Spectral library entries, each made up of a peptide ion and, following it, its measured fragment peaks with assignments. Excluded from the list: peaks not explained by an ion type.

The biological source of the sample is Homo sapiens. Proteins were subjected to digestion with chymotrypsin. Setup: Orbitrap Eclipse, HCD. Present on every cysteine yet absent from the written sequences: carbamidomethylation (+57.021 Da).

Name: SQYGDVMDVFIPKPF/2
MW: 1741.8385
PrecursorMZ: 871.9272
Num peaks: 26
120.080 5 F immonium
136.075 10 Y immonium
188.102 4 a2
199.071 9 b2-NH3
215.103 3 int. DV
216.098 56 b2
226.155 62 int. PK
263.139 100 y2
336.119 11 int. YGD
339.239 7 int. IPK
346.143 7 int. DVM
379.163 7 b3
391.237 6 y3
488.288 52 y4
493.212 5 int. MDVF
533.199 8 b5-H2O
534.191 5 b5-NH3
601.372 11 y5
632.270 3 b6-H2O
633.259 3 b6-NH3
748.439 8 y6
847.508 3 y7
962.536 5 y8
1093.573 11 y9
1364.697 8 y12
1527.763 10 y13
Conf.: 0.99

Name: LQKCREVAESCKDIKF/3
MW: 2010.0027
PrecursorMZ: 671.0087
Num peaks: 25
120.081 15 F immonium
166.086 10 y1
225.123 12 b2-NH3
242.149 20 b2
242.185 13 int. IK
294.181 30 y2
407.265 15 y3
491.191 8 int. SCKD
590.627 8 y14^3+
665.335 11 precursor-NH3^3+
745.363 10 b12^2+
793.876 22 b13-H2O^2+
794.380 26 b13-H2O^2+ isotope
802.885 100 b13^2+
815.425 17 b6
821.391 14 y13^2+
859.420 22 b14^2+
876.428 9 y14-H2O^2+
885.438 43 y14^2+
897.449 13 y7
914.479 13 b7
949.476 8 y15^2+
1026.496 11 y8
1097.526 9 y9
1114.571 17 b9
Conf.: 0.99